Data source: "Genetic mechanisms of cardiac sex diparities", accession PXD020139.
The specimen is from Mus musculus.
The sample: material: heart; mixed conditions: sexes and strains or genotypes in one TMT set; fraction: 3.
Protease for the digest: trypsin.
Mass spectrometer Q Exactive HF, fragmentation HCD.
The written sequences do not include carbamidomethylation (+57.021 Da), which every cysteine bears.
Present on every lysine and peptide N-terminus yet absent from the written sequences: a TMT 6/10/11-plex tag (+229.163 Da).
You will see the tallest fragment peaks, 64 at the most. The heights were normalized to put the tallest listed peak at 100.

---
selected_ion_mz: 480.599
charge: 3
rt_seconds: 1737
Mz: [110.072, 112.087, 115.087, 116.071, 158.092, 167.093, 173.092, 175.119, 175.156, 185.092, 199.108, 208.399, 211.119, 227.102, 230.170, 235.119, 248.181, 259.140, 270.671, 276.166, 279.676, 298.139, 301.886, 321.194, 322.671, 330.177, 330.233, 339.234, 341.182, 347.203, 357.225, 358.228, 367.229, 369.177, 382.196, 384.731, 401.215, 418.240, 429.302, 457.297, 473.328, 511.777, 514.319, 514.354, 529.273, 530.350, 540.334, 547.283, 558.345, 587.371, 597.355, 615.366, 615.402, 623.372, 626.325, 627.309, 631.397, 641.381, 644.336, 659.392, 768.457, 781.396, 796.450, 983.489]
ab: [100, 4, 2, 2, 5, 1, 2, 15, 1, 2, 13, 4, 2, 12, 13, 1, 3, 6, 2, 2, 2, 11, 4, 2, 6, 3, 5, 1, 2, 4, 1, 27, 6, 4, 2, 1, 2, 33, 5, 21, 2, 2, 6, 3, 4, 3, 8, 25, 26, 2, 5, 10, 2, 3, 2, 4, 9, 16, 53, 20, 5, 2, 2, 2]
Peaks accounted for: [(175.119, "y1 +R"), (276.166, "y2 +T"), (347.203, "y3 +A"), (418.240, "y4 +A"), (547.283, "y5 +E"), (644.336, "y6 +P"), (322.671, "y6 2+"), (781.396, "y7 +H"), (983.489, "y9 +TT"), (358.228, "b1 +Q"), (457.297, "b2 +V"), (558.345, "b3 +T"), (659.392, "b4 +T"), (796.450, "b5 +H"), (511.777, "b7 2+ +PE"), (158.092, "y1-NH3"), (259.140, "y2-NH3"), (330.177, "y3-NH3"), (401.215, "y4-NH3"), (529.273, "y5-H2O"), (626.325, "y6-H2O"), (627.309, "y6-NH3"), (382.196, "y7-H2O 2+"), (540.334, "b3-H2O"), (641.381, "b4-H2O"), (330.233, "a1"), (429.302, "a2"), (530.350, "a3"), (631.397, "a4"), (768.457, "a5"), (173.092, "internal AT"), (199.108, "internal PE-CO"), (227.102, "internal PE"), (235.119, "internal HP"), (298.139, "internal PEA"), (369.177, "internal PEAA"), (110.072, "H immonium"), (112.087, "R-NH3 immonium"), (230.170, "cleaved tag")]
Possible peptides:
#1 QVTTHPEAATR: 99%
Calculated monoisotopic mass: 1438.7731 Da
Matched intensity: 87%
Bond coverage: 10 of 10
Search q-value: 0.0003
Neutral mass: 1438.775 Da
Order taken from the database: none